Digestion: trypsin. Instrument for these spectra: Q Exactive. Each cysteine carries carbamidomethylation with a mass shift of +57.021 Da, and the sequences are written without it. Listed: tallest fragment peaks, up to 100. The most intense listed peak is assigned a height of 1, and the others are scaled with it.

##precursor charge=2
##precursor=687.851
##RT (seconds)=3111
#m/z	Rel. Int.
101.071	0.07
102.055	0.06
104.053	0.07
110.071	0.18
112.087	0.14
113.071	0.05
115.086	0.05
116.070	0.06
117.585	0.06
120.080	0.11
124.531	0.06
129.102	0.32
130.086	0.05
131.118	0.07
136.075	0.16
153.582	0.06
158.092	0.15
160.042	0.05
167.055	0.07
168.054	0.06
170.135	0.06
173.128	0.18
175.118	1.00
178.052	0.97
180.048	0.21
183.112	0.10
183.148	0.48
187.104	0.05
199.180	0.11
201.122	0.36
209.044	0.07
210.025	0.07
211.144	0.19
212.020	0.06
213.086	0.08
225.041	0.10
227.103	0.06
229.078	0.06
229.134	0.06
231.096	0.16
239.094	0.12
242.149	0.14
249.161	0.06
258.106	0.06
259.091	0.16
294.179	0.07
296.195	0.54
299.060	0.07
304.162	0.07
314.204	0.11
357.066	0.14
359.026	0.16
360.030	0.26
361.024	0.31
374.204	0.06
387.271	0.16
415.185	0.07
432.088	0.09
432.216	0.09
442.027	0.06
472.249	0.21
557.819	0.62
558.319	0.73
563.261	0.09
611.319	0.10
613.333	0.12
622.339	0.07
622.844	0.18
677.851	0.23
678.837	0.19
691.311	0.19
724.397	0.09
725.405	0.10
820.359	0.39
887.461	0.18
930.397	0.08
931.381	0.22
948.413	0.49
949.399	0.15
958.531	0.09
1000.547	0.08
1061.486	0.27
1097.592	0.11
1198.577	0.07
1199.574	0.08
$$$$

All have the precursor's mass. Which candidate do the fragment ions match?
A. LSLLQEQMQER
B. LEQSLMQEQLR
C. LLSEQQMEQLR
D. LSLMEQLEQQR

Best fit: A
Ion types: b and y; matched: 10 for A, 1 for B, 3 for C and 4 for D.

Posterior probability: 0.99
Peak identities:
- y1, 175.118
- b3-H2O, 296.195
- y7, 948.413
- y6, 820.359
- b2, 201.122
- y8, 1061.486
- y7-NH3, 931.381
- parent-H2O++, 678.837
- y5, 691.311
- a2, 173.128
- y1-NH3, 158.092
- immonium R-NH3, 112.087
- b3, 314.204
- b2-H2O, 183.112
- y3, 432.216
- y4, 563.261
- y7-H2O, 930.397
- immonium Q, 101.071
- y2, 304.162
- y3-NH3, 415.185
- immonium M, 104.053
- immonium E, 102.055